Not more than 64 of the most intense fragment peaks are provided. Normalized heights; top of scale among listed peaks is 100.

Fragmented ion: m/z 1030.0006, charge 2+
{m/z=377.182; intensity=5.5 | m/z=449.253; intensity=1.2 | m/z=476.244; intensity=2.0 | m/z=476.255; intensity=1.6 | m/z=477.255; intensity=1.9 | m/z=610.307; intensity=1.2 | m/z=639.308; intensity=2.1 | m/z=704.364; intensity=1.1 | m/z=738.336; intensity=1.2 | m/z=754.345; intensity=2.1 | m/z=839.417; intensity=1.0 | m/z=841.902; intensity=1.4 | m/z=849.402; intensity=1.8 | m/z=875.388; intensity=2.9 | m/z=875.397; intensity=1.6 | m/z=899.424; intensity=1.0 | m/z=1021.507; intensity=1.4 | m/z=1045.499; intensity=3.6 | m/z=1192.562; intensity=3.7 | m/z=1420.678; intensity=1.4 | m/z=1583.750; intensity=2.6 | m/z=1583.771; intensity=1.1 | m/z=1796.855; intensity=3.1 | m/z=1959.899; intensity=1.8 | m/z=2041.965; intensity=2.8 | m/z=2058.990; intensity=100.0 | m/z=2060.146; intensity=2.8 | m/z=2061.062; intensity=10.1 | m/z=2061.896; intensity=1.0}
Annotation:
738.34,y6
875.39,y7 +H
1045.50,y9 +GL
1192.56,y10 +F
1420.68,y12 +DI
1583.75,y13 +Y
841.90,y14²⁺ +V
1796.86,y15 +N
1959.90,y16 +Y
377.18,b3 +VYN
476.26,b4 +V
639.31,b5 +Y
754.35,b6 +D
849.40,b7-H2O
2058.99,precursor
Possible identities:
1. VYNVYDIFGLHEGEFEK (prob. 0.99)
Mods: none | Precursor error: +6.4 ppm | Matched intensity: 82% | Cleavages seen: 10 of 16 | Neutral mass: 2057.987 Da | Order taken from the database: G9-L10, E12-K17

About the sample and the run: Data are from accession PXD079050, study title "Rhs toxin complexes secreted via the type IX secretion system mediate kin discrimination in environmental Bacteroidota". Sample from Chryseobacterium nematophagum. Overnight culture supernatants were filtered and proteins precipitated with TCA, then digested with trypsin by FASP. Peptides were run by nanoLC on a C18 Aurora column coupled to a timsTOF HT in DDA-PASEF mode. The sample: material: culture supernatant (secreted proteins); time: overnight culture; extract: TCA precipitation. Protein cleavage by trypsin. Instrument: timsTOF HT.